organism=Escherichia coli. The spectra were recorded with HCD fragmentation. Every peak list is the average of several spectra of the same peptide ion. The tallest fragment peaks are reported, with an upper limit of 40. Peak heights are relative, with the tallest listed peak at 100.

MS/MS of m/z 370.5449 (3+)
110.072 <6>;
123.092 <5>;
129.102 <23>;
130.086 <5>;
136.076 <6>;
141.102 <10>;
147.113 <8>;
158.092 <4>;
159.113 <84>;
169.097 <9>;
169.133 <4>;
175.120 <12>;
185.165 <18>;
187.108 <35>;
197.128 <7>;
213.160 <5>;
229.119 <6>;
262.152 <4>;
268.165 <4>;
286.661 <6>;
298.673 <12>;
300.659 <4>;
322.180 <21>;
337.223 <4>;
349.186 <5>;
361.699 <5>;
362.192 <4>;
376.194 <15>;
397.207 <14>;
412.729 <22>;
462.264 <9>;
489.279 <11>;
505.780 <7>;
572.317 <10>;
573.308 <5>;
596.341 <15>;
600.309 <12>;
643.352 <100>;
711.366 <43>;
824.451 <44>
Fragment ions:
- 129.102: y1-18
- 130.086: y1-17
- 136.076: immonium Y
- 147.113: y1
- 159.113: a2
- 169.097: b2-18
- 185.165: VI-28 internal
- 187.108: b2
- 213.160: VI internal
- 229.119: ID internal
- 268.165: b3-18
- 298.673: y5^2+
- 397.207: y3
- 412.729: y7^2+
- 462.264: y8^2+
- 505.780: y9^2+
- 596.341: y5
- 711.366: y6
- 824.451: y7
Likeliest peptide: VSVIDAKSYK - 0.99
PTMs: none
Formula: C50H84N12O16
Theoretical neutral mass: 1108.6128 Da
Bonds covered: 7 of 9
Protein's organism: Escherichia coli
Stretches of unproven order: A6-K7, S8-Y9